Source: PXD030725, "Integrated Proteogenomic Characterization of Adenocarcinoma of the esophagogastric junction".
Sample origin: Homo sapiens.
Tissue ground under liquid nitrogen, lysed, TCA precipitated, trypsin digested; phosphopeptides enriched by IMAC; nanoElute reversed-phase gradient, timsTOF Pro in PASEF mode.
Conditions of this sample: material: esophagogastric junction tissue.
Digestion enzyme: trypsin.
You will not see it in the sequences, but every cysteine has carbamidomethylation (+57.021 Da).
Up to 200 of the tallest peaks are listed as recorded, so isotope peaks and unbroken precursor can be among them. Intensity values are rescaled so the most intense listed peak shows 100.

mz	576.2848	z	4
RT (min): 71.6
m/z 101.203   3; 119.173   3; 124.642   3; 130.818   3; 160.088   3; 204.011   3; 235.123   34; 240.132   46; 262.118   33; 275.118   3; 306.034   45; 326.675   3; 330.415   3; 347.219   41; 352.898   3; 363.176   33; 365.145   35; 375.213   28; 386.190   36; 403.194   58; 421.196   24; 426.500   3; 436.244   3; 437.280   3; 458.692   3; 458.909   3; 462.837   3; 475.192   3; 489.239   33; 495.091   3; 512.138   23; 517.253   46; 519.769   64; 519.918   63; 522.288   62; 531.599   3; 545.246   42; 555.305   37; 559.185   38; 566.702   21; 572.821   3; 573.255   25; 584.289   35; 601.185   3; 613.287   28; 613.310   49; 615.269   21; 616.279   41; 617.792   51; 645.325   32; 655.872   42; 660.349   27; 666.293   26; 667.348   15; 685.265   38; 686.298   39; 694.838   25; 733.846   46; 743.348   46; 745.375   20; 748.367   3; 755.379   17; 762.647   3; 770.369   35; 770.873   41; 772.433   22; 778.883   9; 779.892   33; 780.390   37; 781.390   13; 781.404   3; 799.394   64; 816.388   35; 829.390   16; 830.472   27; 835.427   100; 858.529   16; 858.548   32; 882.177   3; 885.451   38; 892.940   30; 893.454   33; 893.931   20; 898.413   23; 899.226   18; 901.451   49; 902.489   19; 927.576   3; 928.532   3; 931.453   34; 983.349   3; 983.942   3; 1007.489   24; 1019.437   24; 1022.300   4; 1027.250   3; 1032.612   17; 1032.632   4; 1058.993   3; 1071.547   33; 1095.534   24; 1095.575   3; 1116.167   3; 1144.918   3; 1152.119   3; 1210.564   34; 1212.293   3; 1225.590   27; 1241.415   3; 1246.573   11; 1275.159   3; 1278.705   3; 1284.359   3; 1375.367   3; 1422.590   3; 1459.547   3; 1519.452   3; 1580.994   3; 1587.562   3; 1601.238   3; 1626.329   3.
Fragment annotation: 522.288 y4, 772.433 y6, 519.769 y8 2+, 778.883 y12 2+, 835.427 y13 2+, 892.940 y14 2+, 931.453 b8, 770.369 y12-NH3 2+, 240.132 b2-H2O, 403.194 b3-H2O, 615.269 b5-H2O, 799.394 b7-H2O, 1246.573 b10-H2O, 517.253 internal-HELH, 770.873 y12-NH3 2+ 13C
ID: EKYPDLANFWHELHFVEK (0.90)
Mods: none; Formula: C110H152N26O29; Monoisotopic mass: 2301.1219 Da; Share of listed intensity explained: 25%; Backbone bonds with an ion: 7 of 17; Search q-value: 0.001; Protein match: Formin-like protein 3 (FMNL3, Q8IVF7); Protein positions: 818-835; Protein's organism: Homo sapiens; Precursor neutral mass: 2301.110 Da